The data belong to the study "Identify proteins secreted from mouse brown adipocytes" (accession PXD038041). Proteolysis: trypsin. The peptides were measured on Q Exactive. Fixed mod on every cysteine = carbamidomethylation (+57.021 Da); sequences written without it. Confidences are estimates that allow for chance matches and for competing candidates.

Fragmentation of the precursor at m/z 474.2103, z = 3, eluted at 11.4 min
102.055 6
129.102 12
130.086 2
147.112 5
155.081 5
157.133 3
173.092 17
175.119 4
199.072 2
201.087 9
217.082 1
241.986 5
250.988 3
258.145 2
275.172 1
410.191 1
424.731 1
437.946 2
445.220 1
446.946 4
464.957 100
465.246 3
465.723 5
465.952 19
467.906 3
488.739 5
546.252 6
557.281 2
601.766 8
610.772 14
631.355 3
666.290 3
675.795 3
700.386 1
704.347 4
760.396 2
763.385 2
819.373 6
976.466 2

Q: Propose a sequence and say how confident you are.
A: AEEDSEEAREQK (prob. 0.99)

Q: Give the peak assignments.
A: 173.092: a2, 610.772: y10++, 129.102: y1-H2O, 201.087: b2, 601.766: y10-H2O++, 102.055: imm E, 546.252: y9++, 488.739: y8++, 147.112: y1, 631.355: y5, 666.290: y11-H2O++, 760.396: y6, 130.086: y1-NH3, 258.145: y2-NH3, 976.466: y8, 275.172: y2, 445.220: y7++

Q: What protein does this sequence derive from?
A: Hsp90 co-chaperone Cdc37 (Cdc37, Q61081), residues 137 to 148.

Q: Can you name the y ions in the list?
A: y1, y2, y5, y6, y7, y8, y9 and y10.

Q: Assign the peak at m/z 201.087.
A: m/z 201.087 = b2; the first 2 residues (AE), charge 1+.

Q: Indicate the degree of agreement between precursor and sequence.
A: Against the calculated m/z of 474.2111, the error is -1.6 ppm.